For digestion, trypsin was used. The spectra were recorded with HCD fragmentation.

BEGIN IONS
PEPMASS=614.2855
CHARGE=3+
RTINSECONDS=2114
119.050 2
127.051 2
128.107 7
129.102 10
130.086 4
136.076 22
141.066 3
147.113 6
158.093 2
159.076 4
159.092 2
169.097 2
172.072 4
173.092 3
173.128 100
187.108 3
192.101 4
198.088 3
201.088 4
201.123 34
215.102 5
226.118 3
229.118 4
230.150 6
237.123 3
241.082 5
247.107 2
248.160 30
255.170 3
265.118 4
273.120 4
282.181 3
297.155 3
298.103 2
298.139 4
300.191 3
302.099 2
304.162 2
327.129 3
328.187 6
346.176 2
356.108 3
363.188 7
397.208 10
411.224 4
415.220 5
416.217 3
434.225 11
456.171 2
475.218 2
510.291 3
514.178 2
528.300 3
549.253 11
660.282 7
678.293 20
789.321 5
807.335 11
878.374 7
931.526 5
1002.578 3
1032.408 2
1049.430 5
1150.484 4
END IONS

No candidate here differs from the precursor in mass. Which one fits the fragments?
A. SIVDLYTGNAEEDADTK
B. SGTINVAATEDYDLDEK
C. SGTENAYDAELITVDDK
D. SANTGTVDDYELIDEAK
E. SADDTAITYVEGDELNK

Which one? A, SIVDLYTGNAEEDADTK. Matching b and y ions: 14 for A, 1 for B, 1 for C, 3 for D and 2 for E.

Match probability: 0.99
Ions assigned: 129.102 -> y1-H2O; 130.086 -> y1-NH3; 136.076 -> immonium Y; 141.066 -> internal TG-H2O; 147.113 -> y1; 159.076 -> internal TG; 172.072 -> internal GN; 173.092 -> y3-H2O++; 173.128 -> a2; 187.108 -> internal VD-CO; 201.088 -> internal AE; 201.123 -> b2; 215.102 -> internal VD; 229.118 -> internal DL; 230.150 -> y2-H2O; 237.123 -> internal YT-CO; 247.107 -> internal YT-H2O; 248.160 -> y2; 265.118 -> internal YT; 273.120 -> internal TGN; 282.181 -> b3-H2O; 300.191 -> b3; 302.099 -> internal DAD; 328.187 -> internal IVD; 363.188 -> y3; 397.208 -> b4-H2O; 415.220 -> b4; 416.217 -> y4-H2O; 434.225 -> y4; 510.291 -> b5-H2O; 528.300 -> b5; 549.253 -> y5; 660.282 -> y6-H2O; 678.293 -> y6; 789.321 -> y7-H2O; 807.335 -> y7; 878.374 -> y8; 1032.408 -> y10-NH3; 1049.430 -> y10; 1150.484 -> y11